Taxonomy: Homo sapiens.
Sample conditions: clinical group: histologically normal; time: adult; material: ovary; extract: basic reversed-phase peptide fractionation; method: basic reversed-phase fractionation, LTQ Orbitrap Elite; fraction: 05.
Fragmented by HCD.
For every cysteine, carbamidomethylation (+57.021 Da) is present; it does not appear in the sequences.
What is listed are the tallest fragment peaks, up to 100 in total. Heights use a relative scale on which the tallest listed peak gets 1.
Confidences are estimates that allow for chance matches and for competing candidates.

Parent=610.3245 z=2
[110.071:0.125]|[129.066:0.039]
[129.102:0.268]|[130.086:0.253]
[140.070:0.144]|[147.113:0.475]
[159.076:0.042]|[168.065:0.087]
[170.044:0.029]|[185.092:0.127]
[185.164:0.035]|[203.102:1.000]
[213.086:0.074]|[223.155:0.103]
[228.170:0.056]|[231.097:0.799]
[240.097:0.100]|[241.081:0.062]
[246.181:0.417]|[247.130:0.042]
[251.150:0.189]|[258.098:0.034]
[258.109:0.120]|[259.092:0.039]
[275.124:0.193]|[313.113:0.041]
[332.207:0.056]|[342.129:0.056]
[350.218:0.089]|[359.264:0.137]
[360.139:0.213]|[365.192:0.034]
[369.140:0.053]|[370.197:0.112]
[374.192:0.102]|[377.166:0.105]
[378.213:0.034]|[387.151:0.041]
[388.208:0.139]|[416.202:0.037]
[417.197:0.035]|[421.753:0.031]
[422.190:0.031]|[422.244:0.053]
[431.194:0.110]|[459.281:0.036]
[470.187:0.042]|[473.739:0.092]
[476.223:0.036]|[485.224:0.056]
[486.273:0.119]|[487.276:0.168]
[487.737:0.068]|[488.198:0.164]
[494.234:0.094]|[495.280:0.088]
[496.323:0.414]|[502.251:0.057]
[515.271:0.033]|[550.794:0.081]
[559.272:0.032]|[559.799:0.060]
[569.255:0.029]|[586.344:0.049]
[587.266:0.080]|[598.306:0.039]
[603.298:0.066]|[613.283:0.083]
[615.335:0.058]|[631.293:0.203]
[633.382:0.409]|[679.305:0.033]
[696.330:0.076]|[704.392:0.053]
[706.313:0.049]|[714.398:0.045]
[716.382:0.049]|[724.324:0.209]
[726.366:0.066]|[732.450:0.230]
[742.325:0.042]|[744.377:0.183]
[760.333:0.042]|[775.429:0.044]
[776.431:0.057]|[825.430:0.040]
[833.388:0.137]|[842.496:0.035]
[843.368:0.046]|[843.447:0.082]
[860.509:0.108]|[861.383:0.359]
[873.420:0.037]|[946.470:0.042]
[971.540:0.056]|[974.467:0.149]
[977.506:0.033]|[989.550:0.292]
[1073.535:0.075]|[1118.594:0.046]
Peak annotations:
- 147.113: y1
- 246.181: y2
- 359.264: y3
- 496.323: y4
- 633.382: y5
- 732.450: y6
- 860.509: y7
- 989.550: y8
- 495.280: y8++
- 1118.594: y9
- 559.799: y9++
- 231.097: b2
- 360.139: b3
- 488.198: b4
- 587.266: b5
- 724.324: b6
- 861.383: b7
- 431.194: b7++
- 974.467: b8
- 487.737: b8++
- 1073.535: b9
- 129.102: y1-H2O
- 130.086: y1-NH3
- 228.170: y2-H2O
- 422.244: y7-NH3++
- 971.540: y8-H2O
- 486.273: y8-H2O++
- 550.794: y9-H2O++
- 213.086: b2-H2O
- 342.129: b3-H2O
- 470.187: b4-H2O
- 569.255: b5-H2O
- 706.313: b6-H2O
- 843.368: b7-H2O
- 422.190: b7-H2O++
- 203.102: a2
- 559.272: a5
- 696.330: a6
- 833.388: a7
- 946.470: a8
- 223.155: internal HI-CO
- 240.097: internal EQ-H2O
- 241.081: internal EE-H2O
- 247.130: internal HH-CO
- 251.150: internal HI
- 258.109: internal EQ
- 259.092: internal EE
- 275.124: internal HH
- 350.218: internal HIV
- 365.192: internal QVH
- 369.140: internal EEQ-H2O
- 374.192: internal VHH
- 387.151: internal EEQ
- 388.208: internal HHI
- 487.276: internal VHHI
- 494.234: internal EQVH
- 502.251: internal QVHH
- 110.071: immonium H
Best hit: TEEQVHHIVK (prob. 0.99)
Mass error: -1.0 ppm; Explained intensity: 78%